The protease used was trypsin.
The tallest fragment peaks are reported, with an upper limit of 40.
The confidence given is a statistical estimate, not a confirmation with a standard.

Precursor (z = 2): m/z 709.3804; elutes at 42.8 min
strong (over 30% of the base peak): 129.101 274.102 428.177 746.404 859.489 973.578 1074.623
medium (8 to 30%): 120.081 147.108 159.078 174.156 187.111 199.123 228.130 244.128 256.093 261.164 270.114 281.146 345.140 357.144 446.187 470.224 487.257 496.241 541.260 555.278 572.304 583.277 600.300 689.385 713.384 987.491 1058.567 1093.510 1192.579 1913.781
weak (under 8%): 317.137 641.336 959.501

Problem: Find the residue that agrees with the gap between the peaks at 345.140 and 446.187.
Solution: With a residue mass of 101.048, threonine (T) matches the gap of 101.047.

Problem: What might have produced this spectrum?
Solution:
1. ASDATILGSDNLLK, 99%

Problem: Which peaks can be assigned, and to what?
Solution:
746.404,y7
859.489,y8
129.101,y1-H2O
274.102,b3
428.177,b5-H2O
541.260,b6-H2O
256.093,b3-H2O
446.187,b5
159.078,b2
689.385,y6
345.140,b4